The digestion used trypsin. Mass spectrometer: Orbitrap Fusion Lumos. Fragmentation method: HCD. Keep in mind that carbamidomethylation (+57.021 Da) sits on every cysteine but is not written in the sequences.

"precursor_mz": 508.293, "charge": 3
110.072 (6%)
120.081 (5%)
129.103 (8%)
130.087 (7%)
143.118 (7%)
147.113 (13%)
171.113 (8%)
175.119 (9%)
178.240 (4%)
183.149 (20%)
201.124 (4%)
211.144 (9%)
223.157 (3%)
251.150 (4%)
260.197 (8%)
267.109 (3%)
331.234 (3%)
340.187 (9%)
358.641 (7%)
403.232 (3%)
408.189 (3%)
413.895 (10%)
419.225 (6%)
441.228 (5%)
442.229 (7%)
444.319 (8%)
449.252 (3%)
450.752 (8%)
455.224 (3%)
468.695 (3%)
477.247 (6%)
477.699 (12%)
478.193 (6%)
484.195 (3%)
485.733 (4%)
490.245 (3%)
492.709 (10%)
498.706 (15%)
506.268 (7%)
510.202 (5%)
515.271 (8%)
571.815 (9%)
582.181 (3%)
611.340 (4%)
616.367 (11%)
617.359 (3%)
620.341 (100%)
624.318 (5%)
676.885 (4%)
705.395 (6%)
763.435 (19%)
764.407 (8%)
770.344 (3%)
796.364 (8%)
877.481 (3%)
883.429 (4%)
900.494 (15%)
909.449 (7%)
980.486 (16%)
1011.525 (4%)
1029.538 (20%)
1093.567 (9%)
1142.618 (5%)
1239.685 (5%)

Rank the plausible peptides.
LGIPIEHFGDLALK
Confidence: confident, 99%

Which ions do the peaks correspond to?
147.113 → y1 +K
260.197 → y2 +L
331.234 → y3 +A
444.319 → y4 +L
616.367 → y6 +GD
763.435 → y7 +F
900.494 → y8 +H
450.752 → y8^2+
1029.538 → y9 +E
515.271 → y9^2+
1142.618 → y10 +I
571.815 → y10^2+
1239.685 → y11 +P
620.341 → y11^2+
413.895 → y11^3+
676.885 → y12^2+ +I
705.395 → y13^2+ +G
171.113 → b2 +LG
129.103 → y1-18
130.087 → y1-17
1011.525 → y9-18
506.268 → y9-18^2+
611.340 → y11-18^2+
143.118 → a2
183.149 → internal IP-28
211.144 → internal IP
267.109 → internal EH
340.187 → internal PIE
477.247 → internal PIEH
624.318 → internal PIEHF
110.072 → imm. H
120.081 → imm. F